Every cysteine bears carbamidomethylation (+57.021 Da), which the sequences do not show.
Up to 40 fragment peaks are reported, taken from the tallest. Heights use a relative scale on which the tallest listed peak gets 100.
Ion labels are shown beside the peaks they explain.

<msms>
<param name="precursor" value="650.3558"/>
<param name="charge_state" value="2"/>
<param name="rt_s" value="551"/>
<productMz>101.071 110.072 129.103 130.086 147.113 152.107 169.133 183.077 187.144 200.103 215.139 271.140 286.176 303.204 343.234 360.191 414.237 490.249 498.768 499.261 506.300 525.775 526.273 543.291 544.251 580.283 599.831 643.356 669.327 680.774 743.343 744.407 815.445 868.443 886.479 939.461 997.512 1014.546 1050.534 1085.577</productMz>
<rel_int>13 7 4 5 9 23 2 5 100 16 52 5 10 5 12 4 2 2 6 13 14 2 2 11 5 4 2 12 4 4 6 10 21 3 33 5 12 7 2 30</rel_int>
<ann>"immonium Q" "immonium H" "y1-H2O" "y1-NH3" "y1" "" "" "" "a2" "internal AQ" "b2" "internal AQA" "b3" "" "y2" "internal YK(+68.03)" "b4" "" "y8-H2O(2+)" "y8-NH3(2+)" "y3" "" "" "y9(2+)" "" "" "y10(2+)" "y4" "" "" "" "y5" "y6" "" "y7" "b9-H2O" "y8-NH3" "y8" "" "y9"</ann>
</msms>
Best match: TLAQAATHYK(+68.03)K
Estimated confidence: secure, 99%
Other contenders: none found
Theoretical neutral mass: 1298.6983 Da
Error: -1.0 ppm
Explained intensity: 86%
Cleavages seen: 10 of 10
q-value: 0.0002
Protein match: Methyl-accepting chemotaxis protein II (tar, P07017)
Position in protein: 96-106
Organism: Escherichia coli
Neutral mass: 1298.697 Da
Order not fixed by the main ion series: none

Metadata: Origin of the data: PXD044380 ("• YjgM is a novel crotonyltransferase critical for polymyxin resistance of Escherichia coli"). Derived from Escherichia coli. Conditions of this sample: material: whole-cell protein; genotype: wild type; extract: crotonyl-lysine peptide enrichment. Enzymatic digestion was performed using trypsin. The spectra come from Q Exactive, and fragmentation was by HCD.